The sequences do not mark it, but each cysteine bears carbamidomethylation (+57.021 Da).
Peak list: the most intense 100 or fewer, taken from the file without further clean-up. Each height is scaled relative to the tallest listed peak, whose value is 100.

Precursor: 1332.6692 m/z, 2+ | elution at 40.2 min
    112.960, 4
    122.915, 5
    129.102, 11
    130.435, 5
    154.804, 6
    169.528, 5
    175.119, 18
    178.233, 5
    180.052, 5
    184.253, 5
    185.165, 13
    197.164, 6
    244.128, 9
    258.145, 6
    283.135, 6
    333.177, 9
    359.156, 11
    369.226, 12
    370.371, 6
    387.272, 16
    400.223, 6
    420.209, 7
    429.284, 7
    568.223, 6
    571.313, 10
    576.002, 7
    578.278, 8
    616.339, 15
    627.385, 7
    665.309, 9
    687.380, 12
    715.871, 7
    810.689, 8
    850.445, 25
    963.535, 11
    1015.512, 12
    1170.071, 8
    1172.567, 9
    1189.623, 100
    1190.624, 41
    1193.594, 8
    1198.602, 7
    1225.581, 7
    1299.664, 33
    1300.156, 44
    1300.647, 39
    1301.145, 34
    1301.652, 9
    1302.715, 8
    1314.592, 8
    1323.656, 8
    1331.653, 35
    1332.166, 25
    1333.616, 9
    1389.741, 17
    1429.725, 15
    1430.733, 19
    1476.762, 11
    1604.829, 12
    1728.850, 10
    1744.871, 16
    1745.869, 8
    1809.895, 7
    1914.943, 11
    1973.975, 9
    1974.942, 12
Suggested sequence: KNTIAVNDGM[+15.9949]QSSIPEIYAGGDIVR, 99%
Modified residues: oxidation on M10
Elemental formula: C113H186N32O40S
Precursor mass error: +0.5 ppm
Order not fixed by the main ion series: K1-V6, N7-M10, P15-E16, G20-D22, I23-V24
Fragment ions: 175.12 y(1) | 387.27 y(3) | 616.34 y(6) | 687.38 y(7) | 850.45 y(8) | 963.54 y(9) | 1189.62 y(11) | 1302.72 y(12) | 1389.74 y(13) | 1476.76 y(14) | 1604.83 y(15) | 627.39 b(6) | 1323.66 precursor-H2O^2 | 400.22 internal NTIA | 1190.62 y(11) 13C
Probable second peptide in the scan: LVSGVDIWM[+15.9949]NTPTRPLEASGTSGEK/2 at m/z 1331.16, with 333.18 y(3) | 420.21 y(4) | 571.31 b(6) | 578.28 y(6) | 665.31 y(7) | 1429.73 y(14)

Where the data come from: Species: Prevotella intermedia ATCC 25611 = DSM 20706. Sample conditions: strain: ATCC 25611; medium: brain-heart infusion and tryptic soy broth with hemin, vitamin K and cysteine; time: 24 h growth. Peptides were generated by digestion with trypsin. Instrument used: Orbitrap Fusion Lumos.